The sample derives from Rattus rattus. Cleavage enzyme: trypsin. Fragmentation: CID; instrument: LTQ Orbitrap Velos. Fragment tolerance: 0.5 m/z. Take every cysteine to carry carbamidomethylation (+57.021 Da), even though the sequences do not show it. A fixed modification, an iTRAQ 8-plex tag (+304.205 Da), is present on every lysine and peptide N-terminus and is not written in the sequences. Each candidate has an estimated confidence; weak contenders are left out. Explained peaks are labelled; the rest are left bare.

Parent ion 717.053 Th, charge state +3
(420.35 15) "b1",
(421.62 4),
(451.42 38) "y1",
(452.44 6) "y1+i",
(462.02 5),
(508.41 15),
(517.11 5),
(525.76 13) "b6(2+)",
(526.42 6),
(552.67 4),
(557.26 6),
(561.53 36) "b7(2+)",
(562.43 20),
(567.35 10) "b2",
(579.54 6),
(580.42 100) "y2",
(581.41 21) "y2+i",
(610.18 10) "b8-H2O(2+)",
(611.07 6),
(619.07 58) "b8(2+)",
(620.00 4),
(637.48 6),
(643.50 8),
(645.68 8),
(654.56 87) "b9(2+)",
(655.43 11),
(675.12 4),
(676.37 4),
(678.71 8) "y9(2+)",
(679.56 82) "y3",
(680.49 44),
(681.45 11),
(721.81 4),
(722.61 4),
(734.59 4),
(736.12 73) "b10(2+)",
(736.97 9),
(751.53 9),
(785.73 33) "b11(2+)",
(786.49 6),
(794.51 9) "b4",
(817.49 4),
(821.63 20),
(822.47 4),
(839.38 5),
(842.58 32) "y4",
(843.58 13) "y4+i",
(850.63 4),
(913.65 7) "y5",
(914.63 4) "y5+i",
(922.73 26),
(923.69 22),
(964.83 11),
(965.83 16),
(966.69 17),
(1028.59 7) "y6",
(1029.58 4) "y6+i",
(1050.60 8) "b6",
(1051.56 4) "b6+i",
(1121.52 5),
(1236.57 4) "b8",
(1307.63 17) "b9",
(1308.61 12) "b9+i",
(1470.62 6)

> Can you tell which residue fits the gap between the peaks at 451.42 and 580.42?
The step is 129.00; glutamate (E) has residue mass 129.04 and matches it.

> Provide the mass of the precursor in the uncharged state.
From (m/z − 1.00728) × 3 we get 2148.137 Da.

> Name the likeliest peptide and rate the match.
{"DFINQQADAYVEK": "99%"}

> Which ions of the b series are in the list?
b1, b2, b4, b6, b7, b8, b9, b10 and b11.

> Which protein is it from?
Secretogranin-3 (Scg3, P47868, Rattus norvegicus), residues 441 to 453.